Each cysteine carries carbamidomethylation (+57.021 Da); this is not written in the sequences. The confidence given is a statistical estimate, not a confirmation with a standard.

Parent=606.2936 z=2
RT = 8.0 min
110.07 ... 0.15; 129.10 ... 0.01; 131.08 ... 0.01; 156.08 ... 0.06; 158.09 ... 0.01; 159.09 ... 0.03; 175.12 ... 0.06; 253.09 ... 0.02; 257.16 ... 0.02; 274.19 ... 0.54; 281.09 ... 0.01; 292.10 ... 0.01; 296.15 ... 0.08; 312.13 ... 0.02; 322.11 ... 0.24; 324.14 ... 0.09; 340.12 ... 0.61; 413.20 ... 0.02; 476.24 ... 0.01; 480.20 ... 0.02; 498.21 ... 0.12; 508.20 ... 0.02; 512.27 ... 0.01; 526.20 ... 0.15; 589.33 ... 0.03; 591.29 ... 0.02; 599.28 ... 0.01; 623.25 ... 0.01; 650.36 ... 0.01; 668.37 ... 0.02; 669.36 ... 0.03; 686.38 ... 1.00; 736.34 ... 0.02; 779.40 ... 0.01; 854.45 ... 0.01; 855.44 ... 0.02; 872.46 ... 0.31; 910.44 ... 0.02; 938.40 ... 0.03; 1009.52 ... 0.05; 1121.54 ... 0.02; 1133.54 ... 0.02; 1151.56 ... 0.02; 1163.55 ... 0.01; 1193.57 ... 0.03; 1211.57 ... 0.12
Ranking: {"SDHWPLSDVR": "very strong, 99%"}
Modifications: none
Elemental formula: C53H78N16O17
Error: -0.4 ppm
Bond coverage: 7 of 9
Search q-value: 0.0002
Labelled peaks: 686.38 [y6], 340.12 [b3], 274.19 [y2], 872.46 [y7], 322.11 [b3-H2O], 110.07 [H immonium], 526.20 [b4], 498.21 [a4], 1211.57 [p], 324.14 [int(HW)], 296.15 [int(HW-CO)], 175.12 [y1], 1009.52 [y8], 589.33 [y5], 938.40 [b8], 159.09 [W immonium], 669.36 [y6-NH3], 508.20 [b4-H2O], 413.20 [int(PLSD)], 312.13 [b5++], 257.16 [y2-NH3], 668.37 [y6-H2O], 736.34 [b6], 855.44 [y7-NH3], 253.09 [int(DH)], 476.24 [y4], 854.45 [y7-H2O], 623.25 [b5], 512.27 [int(PLSDV)], 158.09 [y1-NH3]

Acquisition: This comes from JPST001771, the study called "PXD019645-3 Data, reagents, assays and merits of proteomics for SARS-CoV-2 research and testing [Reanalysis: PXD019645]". For digestion, trypsin was used. Run on Orbitrap Fusion Lumos.